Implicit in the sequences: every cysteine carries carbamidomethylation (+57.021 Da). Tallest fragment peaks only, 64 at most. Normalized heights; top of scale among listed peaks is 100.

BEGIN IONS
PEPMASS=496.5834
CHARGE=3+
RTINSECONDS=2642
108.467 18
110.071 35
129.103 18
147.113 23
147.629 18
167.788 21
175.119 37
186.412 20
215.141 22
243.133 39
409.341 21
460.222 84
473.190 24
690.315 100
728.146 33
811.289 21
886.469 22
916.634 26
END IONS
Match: IEDDIVITENGNR (probable, 90%)
Mods: none
Molecular formula: C61H102N18O25
Precursor mass error: +1.4 ppm
Explained intensity: 53%
Backbone bonds with an ion: 5 of 12
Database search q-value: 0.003
Precursor neutral mass: 1486.728 Da
Order taken from the database: I1-E2, I5-I7, T8-E9, N10-N12
Peak identities:
- 175.119: y1
- 215.141: a2
- 243.133: b2
- 460.222: y4
- 473.190: b4
- 690.315: y6

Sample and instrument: Proteomics-type runs of Bacillus samples. The sample: organism: Bacillus sp. Digestion was done with trypsin.